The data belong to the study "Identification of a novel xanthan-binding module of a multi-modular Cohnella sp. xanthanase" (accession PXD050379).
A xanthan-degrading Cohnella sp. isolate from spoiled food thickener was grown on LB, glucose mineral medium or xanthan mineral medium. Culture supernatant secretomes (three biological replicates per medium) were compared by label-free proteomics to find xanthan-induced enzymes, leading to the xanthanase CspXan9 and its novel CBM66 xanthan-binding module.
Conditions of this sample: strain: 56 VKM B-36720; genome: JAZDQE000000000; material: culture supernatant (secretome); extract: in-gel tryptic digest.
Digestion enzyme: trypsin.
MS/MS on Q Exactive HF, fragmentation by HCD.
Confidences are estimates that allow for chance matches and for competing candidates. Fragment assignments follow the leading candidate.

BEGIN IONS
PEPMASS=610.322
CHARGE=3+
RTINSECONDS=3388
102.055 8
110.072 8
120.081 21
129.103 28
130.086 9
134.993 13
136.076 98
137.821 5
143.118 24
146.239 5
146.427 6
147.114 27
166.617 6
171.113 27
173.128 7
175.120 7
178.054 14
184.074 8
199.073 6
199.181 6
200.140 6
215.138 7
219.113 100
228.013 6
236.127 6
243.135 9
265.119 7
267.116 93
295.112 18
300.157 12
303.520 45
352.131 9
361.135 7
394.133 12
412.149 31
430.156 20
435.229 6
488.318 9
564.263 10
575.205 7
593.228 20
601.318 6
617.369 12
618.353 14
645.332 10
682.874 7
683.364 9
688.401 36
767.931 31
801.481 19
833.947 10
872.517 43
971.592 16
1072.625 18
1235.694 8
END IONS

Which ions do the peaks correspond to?
102.055 [imm(E)], 129.103 [y1-H2O], 130.086 [y1-NH3], 136.076 [imm(Y)], 143.118 [internal-GI-CO], 147.114 [y1], 171.113 [internal-GI], 200.140 [internal-AK], 215.138 [internal-IE-CO], 243.135 [internal-IE], 265.119 [internal-YT], 267.116 [a2], 295.112 [b2], 300.157 [internal-GIE], 352.131 [b3], 488.318 [y5], 617.369 [y6], 618.353 [y12++], 682.874 [y13++], 688.401 [y7], 767.931 [y15++], 801.481 [y8], 872.517 [y9], 971.592 [y10], 1072.625 [y11], 1235.694 [y12]

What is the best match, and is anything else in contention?
* YMGIEYTVAIAEAAAKK [0.99]

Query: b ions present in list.
b2 and b3.